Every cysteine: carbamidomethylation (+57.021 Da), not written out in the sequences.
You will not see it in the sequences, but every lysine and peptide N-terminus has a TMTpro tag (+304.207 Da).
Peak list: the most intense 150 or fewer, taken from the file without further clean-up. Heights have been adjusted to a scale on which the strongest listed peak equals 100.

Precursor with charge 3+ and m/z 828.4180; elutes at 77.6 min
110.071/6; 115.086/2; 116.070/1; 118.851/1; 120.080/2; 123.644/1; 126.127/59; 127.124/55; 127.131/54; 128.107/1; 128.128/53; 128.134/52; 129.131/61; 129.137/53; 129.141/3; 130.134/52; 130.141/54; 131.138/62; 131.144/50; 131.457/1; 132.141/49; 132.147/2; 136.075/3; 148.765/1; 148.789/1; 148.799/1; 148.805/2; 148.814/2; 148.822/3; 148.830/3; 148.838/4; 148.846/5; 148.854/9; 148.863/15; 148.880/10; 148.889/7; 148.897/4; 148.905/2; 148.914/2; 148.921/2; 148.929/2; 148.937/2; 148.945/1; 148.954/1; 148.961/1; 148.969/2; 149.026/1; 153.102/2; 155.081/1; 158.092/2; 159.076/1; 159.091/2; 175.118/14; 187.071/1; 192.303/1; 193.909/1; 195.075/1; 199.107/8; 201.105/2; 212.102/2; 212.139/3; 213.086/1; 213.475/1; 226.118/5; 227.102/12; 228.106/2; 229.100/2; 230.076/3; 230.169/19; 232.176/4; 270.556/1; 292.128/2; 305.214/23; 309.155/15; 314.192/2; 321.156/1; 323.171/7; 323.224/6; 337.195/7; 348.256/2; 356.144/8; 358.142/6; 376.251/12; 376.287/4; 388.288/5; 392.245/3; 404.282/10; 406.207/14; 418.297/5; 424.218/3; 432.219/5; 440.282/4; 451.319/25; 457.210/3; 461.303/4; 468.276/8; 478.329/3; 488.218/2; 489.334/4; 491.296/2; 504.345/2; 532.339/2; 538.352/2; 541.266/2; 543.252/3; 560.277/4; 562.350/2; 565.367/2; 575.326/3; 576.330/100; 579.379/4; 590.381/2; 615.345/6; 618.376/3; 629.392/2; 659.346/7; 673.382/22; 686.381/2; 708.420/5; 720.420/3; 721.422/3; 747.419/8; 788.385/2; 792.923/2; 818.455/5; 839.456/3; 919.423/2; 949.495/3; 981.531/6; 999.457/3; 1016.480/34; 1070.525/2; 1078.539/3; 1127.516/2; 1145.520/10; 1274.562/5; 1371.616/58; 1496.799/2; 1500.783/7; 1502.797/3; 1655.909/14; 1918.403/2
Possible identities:
#1 VGDPPQTLPEEPMEVQGAER	secure
Modifications: only the fixed ones
Chemical formula: C100[13C]7H172N26[15N]2O37S
Precursor mass error: -0.5 ppm
Matched intensity: 74%
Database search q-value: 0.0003
Source protein: Large proline-rich protein BAG6 (Bag6, Q9Z1R2)
Protein positions: 965-984
Protein's organism: Mus musculus
Order not shown by the fragments: P5-L8, G17-E19
Peak annotations: 576.33 is b3 | 131.14 is reporter ion | 129.13 is reporter ion | 126.13 is reporter ion | 1371.62 is y12 | 127.12 is reporter ion | 130.14 is reporter ion | 127.13 is reporter ion | 128.13 is reporter ion | 129.14 is reporter ion | 128.13 is reporter ion | 130.13 is reporter ion | 131.14 is reporter ion | 132.14 is reporter ion | 1016.48 is y9 | 305.21 is tag ion | 673.38 is b4 | 175.12 is y1 | 227.10 is int. PE | 1145.52 is y10 | 404.28 is b1 | 199.11 is int. PE-CO | 356.14 is int. PEE | 659.35 is y6 | 323.17 is int. PPQ | 981.53 is b7-H2O | 358.14 is int. EPM | 226.12 is int. PQ | 1274.56 is y11 | 432.22 is y4 | 560.28 is y5 | 461.30 is b2 | 376.29 is a1 | 129.14 is reporter ion | 424.22 is int. PPQT | 457.21 is int. PMEV | 543.25 is y5-NH3 | 999.46 is y9-NH3 | 229.10 is int. PM | 788.39 is y7 | 1127.52 is y10-H2O | 201.11 is int. PM-CO | 919.42 is y8 | 132.15 is reporter ion | 228.11 is int. PE isotope | 158.09 is y1-NH3 | 488.22 is int. MEVQ | 213.09 is int. DP

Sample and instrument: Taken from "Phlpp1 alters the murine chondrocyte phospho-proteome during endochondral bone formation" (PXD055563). This sample is of Mus musculus origin. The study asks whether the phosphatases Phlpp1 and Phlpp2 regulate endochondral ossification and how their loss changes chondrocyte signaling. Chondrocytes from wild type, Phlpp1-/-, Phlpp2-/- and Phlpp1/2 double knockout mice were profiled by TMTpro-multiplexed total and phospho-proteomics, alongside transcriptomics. Sample details: material: chondrocytes; extract: total protein (unenriched); fraction: 10. Cleaved with trypsin. Recorded on Orbitrap Fusion Lumos.